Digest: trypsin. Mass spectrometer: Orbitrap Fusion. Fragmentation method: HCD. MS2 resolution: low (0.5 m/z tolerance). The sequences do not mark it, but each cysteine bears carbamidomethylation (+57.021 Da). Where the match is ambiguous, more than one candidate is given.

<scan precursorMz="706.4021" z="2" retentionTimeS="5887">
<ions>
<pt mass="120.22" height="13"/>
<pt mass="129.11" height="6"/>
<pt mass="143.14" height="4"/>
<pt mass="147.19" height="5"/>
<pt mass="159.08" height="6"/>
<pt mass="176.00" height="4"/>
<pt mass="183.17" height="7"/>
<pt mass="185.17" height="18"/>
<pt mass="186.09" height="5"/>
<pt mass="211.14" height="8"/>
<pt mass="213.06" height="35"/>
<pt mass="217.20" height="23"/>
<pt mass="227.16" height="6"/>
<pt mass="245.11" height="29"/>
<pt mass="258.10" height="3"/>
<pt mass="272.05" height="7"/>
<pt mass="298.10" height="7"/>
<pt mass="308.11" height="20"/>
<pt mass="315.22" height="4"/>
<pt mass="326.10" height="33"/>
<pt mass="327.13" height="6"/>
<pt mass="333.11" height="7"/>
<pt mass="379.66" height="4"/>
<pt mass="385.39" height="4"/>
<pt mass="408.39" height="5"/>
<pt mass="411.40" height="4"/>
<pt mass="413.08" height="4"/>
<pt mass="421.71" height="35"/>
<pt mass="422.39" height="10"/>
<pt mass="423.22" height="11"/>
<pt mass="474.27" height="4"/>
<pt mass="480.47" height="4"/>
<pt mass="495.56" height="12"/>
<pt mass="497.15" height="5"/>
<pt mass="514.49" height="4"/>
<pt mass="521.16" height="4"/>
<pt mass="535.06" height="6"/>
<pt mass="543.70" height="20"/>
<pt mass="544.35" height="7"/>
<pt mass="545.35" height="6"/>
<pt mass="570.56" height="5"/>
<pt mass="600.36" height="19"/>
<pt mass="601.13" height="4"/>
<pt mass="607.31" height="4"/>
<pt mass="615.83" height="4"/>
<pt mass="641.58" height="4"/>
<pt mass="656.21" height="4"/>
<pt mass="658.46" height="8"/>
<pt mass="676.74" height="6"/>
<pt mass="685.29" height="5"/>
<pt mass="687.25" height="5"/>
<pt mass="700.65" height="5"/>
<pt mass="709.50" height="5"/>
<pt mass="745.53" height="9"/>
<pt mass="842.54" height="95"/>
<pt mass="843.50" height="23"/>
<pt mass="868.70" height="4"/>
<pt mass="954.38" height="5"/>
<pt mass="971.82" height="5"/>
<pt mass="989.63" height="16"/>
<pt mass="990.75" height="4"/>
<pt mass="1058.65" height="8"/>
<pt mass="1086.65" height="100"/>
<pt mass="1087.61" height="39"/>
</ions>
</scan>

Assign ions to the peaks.
y3 = 333.11 | y5 = 545.35 | y6 = 658.46 | y7 = 745.53 | y8 = 842.54 | y8^2+ = 421.71 | y9 = 989.63 | y9^2+ = 495.56 | y10 = 1086.65 | y10^2+ = 543.70 | y11^2+ = 600.36 | b2 = 213.06 | b3 = 326.10 | b4 = 423.22 | y2-NH3 = 245.11 | y3-H2O = 315.22 | b3-H2O = 308.11 | a2 = 185.17 | a3 = 298.10 | F immonium = 120.22 | y8 M+1 = 843.50 | y9 M+1 = 990.75 | y10 M+1 = 1087.61

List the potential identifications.
DPLPFPSLLVASR
Confidence in the match: 99%
Next best: nothing close

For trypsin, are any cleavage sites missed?
Missed cleavages: none.

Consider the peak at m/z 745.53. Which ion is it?
That peak, m/z 745.53, is y7: the last 7 residues (SLLVASR), charge 1+.

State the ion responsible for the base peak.
That peak, m/z 1086.65, is y10: the last 10 residues (PFPSLLVASR), charge 1+.